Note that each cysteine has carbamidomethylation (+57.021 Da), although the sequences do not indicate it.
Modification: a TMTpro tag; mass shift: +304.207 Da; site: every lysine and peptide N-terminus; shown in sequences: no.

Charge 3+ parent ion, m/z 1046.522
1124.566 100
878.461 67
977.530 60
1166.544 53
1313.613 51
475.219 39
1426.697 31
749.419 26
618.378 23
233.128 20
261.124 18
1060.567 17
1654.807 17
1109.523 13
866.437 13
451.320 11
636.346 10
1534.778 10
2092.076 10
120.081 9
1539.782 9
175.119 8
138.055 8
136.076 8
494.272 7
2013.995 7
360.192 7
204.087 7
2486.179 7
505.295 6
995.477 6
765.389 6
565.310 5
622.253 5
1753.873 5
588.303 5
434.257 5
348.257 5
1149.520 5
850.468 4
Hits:
#1 EALMEVM[Oxidation]PYVDILFGNETEAATFAR: 0.99
Share of listed intensity explained: 93%
Bonds covered: 21 of 24
Neutral mass: 3136.544 Da
What each peak is: 1124.566 (b7) | 878.461 (b5) | 977.530 (b6) | 1166.544 (y11) | 1313.613 (y12) | 475.219 (int(PYVD)) | 1426.697 (y13) | 749.419 (b4) | 618.378 (b3) | 233.128 (int(PY-CO)) | 261.124 (int(PY)) | 1060.567 (b7-CH4SO) | 1654.807 (y15) | 1109.523 (y10) | 866.437 (y8) | 636.346 (y6) | 1534.778 (b11-CH4SO) | 120.081 (imm(F)) | 1539.782 (y14) | 175.119 (y1) | 136.076 (imm(Y)) | 494.272 (y4) | 2013.995 (y18) | 360.192 (int(PYV)) | 505.295 (b2) | 995.477 (y9) | 765.389 (y7) | 565.310 (y5) | 1753.873 (y16) | 588.303 (int(PYVDI)) | 434.257 (b1) | 1149.520 (y11-NH3) | 850.468 (a5)

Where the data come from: Sample: Rattus norvegicus. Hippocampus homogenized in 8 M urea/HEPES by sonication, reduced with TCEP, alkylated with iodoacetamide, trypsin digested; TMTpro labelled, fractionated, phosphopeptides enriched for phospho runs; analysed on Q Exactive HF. Conditions of this sample: material: hippocampus; time: young adult (8 weeks old at start); tmt mix: ethanol gavage and water gavage rats; fraction: 24. Protein cleavage by trypsin. The instrument used was Q Exactive HF.